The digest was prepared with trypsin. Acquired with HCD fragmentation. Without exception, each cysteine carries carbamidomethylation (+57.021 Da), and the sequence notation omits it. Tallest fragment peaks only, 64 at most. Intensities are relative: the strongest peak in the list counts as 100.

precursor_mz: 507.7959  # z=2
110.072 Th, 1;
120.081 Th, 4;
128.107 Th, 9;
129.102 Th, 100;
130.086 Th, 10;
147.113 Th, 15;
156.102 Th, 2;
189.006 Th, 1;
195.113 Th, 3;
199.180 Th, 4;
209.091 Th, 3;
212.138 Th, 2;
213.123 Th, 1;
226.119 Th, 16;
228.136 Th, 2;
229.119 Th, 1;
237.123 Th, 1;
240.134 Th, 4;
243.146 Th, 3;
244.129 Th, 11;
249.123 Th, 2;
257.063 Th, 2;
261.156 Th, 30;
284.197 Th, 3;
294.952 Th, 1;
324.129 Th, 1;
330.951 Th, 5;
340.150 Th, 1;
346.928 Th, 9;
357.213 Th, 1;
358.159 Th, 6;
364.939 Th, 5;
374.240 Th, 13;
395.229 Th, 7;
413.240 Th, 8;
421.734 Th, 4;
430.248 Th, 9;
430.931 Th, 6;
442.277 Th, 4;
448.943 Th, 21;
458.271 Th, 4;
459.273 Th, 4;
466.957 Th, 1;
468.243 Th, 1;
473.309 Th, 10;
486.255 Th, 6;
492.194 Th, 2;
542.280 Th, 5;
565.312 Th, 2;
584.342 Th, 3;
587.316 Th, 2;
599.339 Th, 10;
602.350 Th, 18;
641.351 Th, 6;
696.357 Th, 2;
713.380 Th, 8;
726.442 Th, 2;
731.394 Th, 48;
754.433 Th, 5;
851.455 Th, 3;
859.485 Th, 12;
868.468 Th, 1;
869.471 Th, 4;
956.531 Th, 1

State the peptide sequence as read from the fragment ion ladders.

The precursor has m/z 507.7959 and charge 2+, which gives a neutral mass of 1013.577 Da.

y series from the C-terminal end, starting value H2O + H+ (19.018):
y1 147.113: +128.095 = K
y2 261.156: +114.043 = N
y3 374.240: +113.084 = L/I
y4 473.309: +99.069 = V
y5 602.350: +129.041 = E
y6 731.394: +129.044 = E
y7 859.485: +128.091 = K
Subtract the last y ion from the whole peptide (MH+): 155.10 = L/I with the terminal +42.01

The b-ion series, read from the N-terminus, with a start of 1.007 (one proton):
b1 156.102: +155.095 = L/I with the terminal +42.01
b2 284.197: +128.095 = K
b3 413.240: +129.043 = E
b4 542.280: +129.040 = E
b5 641.351: +99.071 = V
b6 754.433: +113.082 = L/I
MH+ less water exceeds the last b ion by 242.14, corresponding to a gap that fits E + L/I, or K + N (order open)

Assigned peptide [Acetyl]-LKEEVINK, theoretical mass 1013.576 Da. These steps cannot tell L from I.

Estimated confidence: near certain
Assignments:
| m/z | ion |
|---|---|
| 147.11 | y1 |
| 261.16 | y2 |
| 374.24 | y3 |
| 473.31 | y4 |
| 602.35 | y5 |
| 731.39 | y6 |
| 859.49 | y7 |
| 430.25 | y7^2+ |
| 156.10 | b1 |
| 284.20 | b2 |
| 413.24 | b3 |
| 542.28 | b4 |
| 641.35 | b5 |
| 754.43 | b6 |
| 129.10 | y1-H2O |
| 130.09 | y1-NH3 |
| 243.15 | y2-H2O |
| 244.13 | y2-NH3 |
| 357.21 | y3-NH3 |
| 584.34 | y5-H2O |
| 713.38 | y6-H2O |
| 421.73 | y7-NH3^2+ |
| 395.23 | b3-H2O |
| 851.46 | b7-NH3 |
| 128.11 | a1 |
| 726.44 | a6 |
| 228.14 | int(IN) |
| 229.12 | int(EV) |
| 340.15 | int(EEV-H2O) |
| 358.16 | int(EEV) |
| 486.26 | int(KEEV) |